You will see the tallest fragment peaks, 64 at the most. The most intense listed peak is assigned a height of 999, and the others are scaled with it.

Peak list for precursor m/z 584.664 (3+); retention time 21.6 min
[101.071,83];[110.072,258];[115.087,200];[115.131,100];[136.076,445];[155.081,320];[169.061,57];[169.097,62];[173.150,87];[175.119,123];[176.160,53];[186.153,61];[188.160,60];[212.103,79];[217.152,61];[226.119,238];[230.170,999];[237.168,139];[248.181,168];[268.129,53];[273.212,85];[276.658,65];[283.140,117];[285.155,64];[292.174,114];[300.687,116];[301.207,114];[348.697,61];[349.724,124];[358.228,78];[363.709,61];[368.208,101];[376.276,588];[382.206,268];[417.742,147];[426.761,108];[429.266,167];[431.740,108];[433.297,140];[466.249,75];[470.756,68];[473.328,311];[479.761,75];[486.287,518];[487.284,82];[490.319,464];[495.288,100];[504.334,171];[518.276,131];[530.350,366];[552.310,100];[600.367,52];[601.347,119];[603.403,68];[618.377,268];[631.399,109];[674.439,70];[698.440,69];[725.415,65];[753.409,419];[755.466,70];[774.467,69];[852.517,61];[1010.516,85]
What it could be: {"[TMT6plex]-GSAGPPGFPGAPGPK[TMT6plex]": "very strong"}
Modifications: a TMT 6/10/11-plex tag on the N-terminus and a TMT 6/10/11-plex tag on K15
Formula: C75[13C]8H128N18[15N]2O21
Calculated mass: 1750.9772 Da
Share of listed intensity explained: 36%
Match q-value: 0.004
Protein: Collagen alpha-2(I) chain (COL1A2, P08123)
Location: 250-264
Neutral mass: 1750.970 Da
Peptide ends: one end was not made by the enzyme
Peaks accounted for: 230.170 = intact tag | 376.276 = y1 | 753.409 = b7 | 530.350 = y3 | 473.328 = y2 | 226.119 = internal AGP | 237.168 = y2^2 | 349.724 = y5^2 | 283.140 = internal GAPG | 426.761 = y7^2 | 755.466 = y6 | 698.440 = y5 | 725.415 = a7 | 852.517 = y7

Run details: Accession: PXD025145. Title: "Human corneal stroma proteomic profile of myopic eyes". The sample under study is from Homo sapiens. Sample conditions: run type: fraction series; material: corneal stroma tissue (surgical lenticule); clinical group: myopia; tmt channels: low myopia (3 pools) and high myopia (3 pools); fraction: fraction 8. Proteins were cut into peptides with trypsin. MS instrument: Q Exactive | fragmentation: HCD.